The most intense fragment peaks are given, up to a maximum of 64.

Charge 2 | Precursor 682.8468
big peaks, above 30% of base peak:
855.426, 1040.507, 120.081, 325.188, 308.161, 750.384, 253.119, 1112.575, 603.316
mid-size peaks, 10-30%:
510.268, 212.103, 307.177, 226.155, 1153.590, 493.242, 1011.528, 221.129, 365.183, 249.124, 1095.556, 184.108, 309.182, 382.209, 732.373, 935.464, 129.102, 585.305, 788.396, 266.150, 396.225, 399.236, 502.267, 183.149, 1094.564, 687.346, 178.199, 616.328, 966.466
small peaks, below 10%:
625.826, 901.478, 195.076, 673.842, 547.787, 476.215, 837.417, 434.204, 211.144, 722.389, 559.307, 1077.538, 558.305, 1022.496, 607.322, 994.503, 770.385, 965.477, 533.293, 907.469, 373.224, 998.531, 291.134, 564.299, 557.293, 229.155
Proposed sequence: NPIGQPKFETFS
Estimated confidence: 0.99
Competing matches: none close
PTMs: none | Formula: C63H93N15O19 | Bond coverage: 8 of 11 | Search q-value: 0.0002 | Precursor neutral mass: 1363.679 Da
Annotated peaks: [(253.119, "y2 +FS"), (855.426, "y7"), (1040.507, "y9 +GQ"), (1153.590, "y10 +I"), (625.826, "y11++ +P"), (212.103, "b2 +NP"), (325.188, "b3 +I"), (382.209, "b4 +G"), (510.268, "b5 +Q"), (607.322, "b6 +P"), (1011.528, "b9 +KFE"), (1112.575, "b10 +T"), (837.417, "y7-H2O"), (965.477, "y8-H2O"), (966.466, "y8-NH3"), (1022.496, "y9-H2O"), (195.076, "b2-NH3"), (307.177, "b3-H2O"), (308.161, "b3-NH3"), (365.183, "b4-NH3"), (493.242, "b5-NH3"), (994.503, "b9-NH3"), (1094.564, "b10-H2O"), (1095.556, "b10-NH3"), (547.787, "b10-H2O++"), (184.108, "a2"), (673.842, "p-H2O++"), (183.149, "internal PI-CO"), (211.144, "internal PI"), (221.129, "internal TF-CO"), (226.155, "internal PK"), (249.124, "internal TF"), (373.224, "internal PKF"), (396.225, "internal PIGQ"), (502.267, "internal PKFE"), (603.316, "internal PKFET"), (750.384, "internal PKFETF"), (120.081, "immonium F")]

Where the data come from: Source species: Physcomitrium patens. The peptides were measured without protease digestion. The instrument was Q Exactive HF, and the fragmentation method was HCD.